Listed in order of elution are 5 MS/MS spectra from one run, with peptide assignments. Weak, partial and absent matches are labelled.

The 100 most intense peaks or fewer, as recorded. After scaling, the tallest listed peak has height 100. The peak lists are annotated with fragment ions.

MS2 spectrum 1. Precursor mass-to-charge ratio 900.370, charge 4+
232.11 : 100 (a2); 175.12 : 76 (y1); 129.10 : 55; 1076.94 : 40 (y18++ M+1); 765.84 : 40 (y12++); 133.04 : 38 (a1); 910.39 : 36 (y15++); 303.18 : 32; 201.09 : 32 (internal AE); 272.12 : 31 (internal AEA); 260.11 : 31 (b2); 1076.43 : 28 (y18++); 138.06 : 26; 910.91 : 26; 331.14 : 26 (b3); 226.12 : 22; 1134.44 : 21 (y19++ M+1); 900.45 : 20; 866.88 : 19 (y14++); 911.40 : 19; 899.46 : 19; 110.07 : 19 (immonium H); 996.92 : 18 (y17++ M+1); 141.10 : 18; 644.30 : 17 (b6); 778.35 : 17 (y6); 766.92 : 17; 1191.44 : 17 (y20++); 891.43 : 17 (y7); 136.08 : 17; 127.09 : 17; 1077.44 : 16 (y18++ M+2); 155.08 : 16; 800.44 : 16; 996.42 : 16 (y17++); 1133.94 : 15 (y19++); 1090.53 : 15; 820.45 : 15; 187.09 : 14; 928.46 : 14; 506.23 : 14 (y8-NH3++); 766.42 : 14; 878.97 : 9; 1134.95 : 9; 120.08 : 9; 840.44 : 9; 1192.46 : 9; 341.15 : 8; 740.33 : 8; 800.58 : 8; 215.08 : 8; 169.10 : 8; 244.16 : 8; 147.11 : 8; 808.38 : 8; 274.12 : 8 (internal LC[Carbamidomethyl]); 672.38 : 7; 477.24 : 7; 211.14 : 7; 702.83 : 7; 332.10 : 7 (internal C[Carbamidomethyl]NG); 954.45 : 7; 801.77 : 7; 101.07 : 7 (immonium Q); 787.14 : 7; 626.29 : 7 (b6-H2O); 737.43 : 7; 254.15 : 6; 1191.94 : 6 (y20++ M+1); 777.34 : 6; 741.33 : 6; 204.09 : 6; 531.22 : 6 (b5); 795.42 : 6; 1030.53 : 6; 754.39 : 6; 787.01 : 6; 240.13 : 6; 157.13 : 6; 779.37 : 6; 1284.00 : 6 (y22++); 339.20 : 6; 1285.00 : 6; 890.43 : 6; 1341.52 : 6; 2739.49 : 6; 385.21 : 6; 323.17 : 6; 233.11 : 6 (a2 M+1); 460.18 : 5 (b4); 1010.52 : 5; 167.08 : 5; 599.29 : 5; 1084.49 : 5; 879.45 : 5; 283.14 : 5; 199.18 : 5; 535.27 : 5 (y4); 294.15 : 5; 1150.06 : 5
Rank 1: C[Carbamidomethyl]VAEALLC[Carbamidomethyl]NGQDDC[Carbamidomethyl]GDSSDERGC[Carbamidomethyl]HINEC[Carbamidomethyl]LSR selected as M+1
Confidence: 60%
Not ruled out: C[Carbamidomethyl]VAEALLC[Carbamidomethyl]N[Deamidated]GQDDC[Carbamidomethyl]GDSSDERGC[Carbamidomethyl]HINEC[Carbamidomethyl]LSR (confidence 30%)
Either deamidation, or the instrument picked a heavier isotope.
Source protein: Prolow-density lipoprotein receptor-related protein 1 (LRP1, Q07954)

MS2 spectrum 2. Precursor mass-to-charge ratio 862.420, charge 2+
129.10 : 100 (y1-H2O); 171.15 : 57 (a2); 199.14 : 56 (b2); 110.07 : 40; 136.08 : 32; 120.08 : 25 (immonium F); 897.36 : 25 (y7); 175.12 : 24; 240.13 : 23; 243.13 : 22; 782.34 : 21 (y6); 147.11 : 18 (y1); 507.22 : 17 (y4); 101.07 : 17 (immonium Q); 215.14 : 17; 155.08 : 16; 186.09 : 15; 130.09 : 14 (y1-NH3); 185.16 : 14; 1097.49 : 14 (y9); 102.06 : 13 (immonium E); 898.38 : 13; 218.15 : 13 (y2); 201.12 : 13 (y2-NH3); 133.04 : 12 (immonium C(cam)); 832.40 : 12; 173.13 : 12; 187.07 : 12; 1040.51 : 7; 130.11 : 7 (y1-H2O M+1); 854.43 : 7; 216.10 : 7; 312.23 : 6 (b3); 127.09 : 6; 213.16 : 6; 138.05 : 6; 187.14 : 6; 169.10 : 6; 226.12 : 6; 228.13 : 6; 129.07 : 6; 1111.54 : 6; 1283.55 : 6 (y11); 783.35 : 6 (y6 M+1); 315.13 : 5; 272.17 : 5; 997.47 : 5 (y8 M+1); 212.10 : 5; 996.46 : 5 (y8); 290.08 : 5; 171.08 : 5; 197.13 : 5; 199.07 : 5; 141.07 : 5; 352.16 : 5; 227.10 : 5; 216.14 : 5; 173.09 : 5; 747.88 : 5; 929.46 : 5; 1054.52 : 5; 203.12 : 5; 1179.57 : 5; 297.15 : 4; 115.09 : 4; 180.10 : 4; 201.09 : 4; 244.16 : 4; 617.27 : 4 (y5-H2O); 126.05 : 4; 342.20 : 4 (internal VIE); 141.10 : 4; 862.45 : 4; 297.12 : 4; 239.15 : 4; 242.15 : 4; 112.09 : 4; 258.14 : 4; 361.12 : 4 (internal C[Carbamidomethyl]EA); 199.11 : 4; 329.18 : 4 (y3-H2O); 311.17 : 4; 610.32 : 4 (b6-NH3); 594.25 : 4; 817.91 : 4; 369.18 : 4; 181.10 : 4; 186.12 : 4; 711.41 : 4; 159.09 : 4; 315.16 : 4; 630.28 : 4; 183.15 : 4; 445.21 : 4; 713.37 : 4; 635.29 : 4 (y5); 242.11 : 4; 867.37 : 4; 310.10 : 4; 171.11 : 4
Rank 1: VVIEGQ[Deamidated]TVDFQC[Carbamidomethyl]EAK
Confidence: 65%
Not ruled out: VVIEGQTVDFQC[Carbamidomethyl]EAK selected as M+1 (confidence 25%)
Either deamidation, or the instrument picked a heavier isotope.
Source protein: Peroxidasin homolog (PXDN, Q92626)

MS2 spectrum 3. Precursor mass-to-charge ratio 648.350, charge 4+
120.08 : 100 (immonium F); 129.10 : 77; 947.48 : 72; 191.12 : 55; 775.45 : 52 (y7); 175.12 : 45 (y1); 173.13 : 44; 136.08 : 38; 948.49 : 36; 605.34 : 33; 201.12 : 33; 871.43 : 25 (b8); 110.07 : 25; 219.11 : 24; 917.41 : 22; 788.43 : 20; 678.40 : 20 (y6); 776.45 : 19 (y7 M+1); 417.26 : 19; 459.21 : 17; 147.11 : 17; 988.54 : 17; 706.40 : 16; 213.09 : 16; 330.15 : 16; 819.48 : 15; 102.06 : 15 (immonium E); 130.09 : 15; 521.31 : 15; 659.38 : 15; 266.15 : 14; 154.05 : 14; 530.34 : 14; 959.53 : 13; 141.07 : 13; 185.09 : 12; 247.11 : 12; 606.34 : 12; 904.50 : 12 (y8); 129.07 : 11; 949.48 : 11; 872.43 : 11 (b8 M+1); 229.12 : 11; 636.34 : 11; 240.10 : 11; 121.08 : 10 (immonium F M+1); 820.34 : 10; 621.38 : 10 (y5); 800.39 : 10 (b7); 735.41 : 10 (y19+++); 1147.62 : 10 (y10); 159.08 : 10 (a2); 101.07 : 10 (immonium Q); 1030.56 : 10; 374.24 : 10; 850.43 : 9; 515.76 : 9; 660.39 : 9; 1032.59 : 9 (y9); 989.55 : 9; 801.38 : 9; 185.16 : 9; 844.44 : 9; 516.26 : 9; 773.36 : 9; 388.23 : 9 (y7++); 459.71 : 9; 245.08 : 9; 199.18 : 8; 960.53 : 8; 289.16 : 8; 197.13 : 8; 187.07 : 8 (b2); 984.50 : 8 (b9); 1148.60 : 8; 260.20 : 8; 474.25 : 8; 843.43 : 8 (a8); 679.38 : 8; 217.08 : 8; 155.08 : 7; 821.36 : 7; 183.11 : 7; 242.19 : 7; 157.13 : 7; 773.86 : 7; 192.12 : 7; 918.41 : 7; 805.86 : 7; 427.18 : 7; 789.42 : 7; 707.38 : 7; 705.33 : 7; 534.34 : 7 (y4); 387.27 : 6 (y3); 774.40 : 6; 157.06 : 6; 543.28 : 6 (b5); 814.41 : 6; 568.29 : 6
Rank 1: ADISREQAIAM[Oxidation]LKDKEPGSFIVR
Confidence: 99%
PTMs: oxidation on M11
Chemical formula: C112H188N32O36S
Calculated mass: 2589.3585 Da
Intensity explained: 28%
Source protein: Tensin-3 (TNS3, Q68CZ2)

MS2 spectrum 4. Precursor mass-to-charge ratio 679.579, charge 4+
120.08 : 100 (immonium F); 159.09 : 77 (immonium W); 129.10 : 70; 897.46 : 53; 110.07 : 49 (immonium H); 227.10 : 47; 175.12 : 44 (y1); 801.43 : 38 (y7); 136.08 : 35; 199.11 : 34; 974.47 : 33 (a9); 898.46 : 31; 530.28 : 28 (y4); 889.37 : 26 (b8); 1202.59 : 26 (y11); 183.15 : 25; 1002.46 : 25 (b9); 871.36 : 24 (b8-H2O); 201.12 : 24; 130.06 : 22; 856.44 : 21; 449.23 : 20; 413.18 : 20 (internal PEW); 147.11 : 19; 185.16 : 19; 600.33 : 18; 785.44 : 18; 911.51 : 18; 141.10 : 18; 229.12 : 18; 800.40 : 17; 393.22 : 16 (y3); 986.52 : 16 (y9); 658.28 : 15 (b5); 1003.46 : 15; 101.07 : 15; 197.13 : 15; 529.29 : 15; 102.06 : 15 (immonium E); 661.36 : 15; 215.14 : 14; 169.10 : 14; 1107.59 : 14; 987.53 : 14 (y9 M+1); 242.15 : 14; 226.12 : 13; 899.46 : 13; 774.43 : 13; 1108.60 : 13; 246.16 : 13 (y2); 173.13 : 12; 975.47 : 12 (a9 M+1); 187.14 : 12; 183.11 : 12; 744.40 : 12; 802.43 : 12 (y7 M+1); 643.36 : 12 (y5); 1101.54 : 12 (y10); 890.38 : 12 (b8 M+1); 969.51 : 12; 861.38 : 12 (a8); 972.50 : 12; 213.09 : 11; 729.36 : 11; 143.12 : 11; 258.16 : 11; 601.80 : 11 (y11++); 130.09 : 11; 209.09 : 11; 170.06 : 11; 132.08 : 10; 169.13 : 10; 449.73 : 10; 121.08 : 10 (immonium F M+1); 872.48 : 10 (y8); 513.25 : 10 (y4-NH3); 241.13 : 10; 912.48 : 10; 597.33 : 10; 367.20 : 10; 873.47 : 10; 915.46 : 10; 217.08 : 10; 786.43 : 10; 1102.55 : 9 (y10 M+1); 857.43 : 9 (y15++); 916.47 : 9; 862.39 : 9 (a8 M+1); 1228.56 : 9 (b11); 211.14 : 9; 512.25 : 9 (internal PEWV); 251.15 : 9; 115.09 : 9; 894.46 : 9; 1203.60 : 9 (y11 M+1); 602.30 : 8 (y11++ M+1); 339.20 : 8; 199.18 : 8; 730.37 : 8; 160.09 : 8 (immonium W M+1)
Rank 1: WERADGSSLPEWVTDNAGTLHFAR
Confidence: 99%
PTMs: none
Chemical formula: C120H175N35O38
Calculated mass: 2714.2837 Da
Intensity explained: 42%
Source protein: Inactive tyrosine-protein kinase 7 (PTK7, Q13308)

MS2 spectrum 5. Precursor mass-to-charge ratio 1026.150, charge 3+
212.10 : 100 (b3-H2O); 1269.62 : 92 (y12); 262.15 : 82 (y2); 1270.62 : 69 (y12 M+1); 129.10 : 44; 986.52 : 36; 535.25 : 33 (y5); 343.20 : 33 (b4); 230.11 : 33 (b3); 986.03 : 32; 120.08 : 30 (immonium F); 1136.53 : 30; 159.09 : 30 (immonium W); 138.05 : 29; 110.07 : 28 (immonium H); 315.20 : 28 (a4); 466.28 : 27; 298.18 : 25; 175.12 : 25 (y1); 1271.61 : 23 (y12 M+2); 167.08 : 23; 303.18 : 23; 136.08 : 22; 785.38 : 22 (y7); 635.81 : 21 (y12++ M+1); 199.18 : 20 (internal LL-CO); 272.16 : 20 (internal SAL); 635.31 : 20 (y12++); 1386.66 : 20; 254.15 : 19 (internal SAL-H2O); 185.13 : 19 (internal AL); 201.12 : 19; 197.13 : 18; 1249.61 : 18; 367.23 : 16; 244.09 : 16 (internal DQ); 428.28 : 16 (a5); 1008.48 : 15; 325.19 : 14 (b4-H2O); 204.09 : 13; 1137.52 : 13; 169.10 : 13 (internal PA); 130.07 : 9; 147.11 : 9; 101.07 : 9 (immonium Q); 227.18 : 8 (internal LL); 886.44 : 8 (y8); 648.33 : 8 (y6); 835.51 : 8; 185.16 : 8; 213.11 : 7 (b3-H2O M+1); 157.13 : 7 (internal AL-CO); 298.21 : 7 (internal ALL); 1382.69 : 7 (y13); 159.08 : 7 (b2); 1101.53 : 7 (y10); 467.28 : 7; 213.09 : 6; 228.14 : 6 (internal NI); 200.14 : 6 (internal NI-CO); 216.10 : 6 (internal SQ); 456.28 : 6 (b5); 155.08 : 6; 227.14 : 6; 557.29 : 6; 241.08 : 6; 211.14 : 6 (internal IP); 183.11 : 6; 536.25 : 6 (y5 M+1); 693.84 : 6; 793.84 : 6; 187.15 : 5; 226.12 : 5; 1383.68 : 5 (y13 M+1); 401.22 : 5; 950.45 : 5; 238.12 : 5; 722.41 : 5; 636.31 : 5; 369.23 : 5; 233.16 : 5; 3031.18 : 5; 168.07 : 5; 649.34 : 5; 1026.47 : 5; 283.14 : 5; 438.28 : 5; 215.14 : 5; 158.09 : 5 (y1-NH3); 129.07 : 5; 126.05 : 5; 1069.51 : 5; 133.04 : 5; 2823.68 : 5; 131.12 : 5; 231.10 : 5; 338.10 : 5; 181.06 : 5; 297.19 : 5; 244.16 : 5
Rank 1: ASALLFSSDEEDQWNIPASQTHLASDSR selected as M+1
Confidence: 90%
PTMs: none
Chemical formula: C131H199N37O49
Calculated mass: 3074.4217 Da
Intensity explained: 59%

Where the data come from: Organism: Homo sapiens. The study profiles proteomes of primary human endothelial cells and fibroblasts activated with interleukin 1-beta, fractionated into secreted, cytoplasmic and nuclear proteins, to define cell type-specific inflammatory signatures. This dataset holds the cytoplasmic fraction of untreated (control) normal human dermal fibroblasts, with biological and technical replicates. Sample details: material: primary fibroblasts; treatment: untreated control; extract: cytoplasmic fraction; method: LC-MS/MS data-dependent, Q Exactive, label-free. Enzyme used for proteolysis: trypsin. Fragmentation = HCD.